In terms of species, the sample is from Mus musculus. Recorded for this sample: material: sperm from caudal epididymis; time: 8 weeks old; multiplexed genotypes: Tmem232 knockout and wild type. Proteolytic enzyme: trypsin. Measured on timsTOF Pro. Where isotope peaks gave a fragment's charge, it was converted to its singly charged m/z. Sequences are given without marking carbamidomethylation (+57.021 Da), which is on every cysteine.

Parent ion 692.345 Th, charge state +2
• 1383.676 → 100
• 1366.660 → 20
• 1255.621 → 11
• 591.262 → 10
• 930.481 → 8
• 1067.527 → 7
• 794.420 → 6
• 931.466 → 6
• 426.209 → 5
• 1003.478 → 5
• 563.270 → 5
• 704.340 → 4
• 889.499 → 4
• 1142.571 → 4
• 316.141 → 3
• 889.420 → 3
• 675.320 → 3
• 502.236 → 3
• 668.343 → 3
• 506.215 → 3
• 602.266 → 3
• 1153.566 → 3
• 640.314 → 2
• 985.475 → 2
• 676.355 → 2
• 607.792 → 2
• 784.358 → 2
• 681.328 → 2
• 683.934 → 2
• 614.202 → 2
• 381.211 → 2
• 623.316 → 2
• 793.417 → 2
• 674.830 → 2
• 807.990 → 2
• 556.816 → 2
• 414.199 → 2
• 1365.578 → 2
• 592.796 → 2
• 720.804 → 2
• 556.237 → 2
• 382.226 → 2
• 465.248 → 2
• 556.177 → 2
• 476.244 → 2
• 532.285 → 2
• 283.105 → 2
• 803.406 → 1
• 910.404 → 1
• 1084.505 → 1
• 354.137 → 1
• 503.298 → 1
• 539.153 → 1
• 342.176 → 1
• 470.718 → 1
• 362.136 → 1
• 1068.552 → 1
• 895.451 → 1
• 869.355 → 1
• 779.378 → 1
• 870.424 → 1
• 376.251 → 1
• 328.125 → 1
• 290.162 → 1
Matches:
* GATSHHLGQNFSK | confident
Modifications: none; Theoretical neutral mass: 1382.6691 Da; Explained intensity: 57%; Bond coverage: 8 of 12; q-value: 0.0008; Species: Mus musculus
Peak identities: 1383.676 [precursor]; 1255.621 [y11]; 591.262 [b6]; 930.481 [y8]; 1067.527 [y9]; 1003.478 [b10]; 563.270 [a6]; 704.340 [b7]; 889.420 [b9]; 502.236 [b10++]; 985.475 [b10-H2O]; 381.211 [y3]; 623.316 [y5]; 793.417 [y7]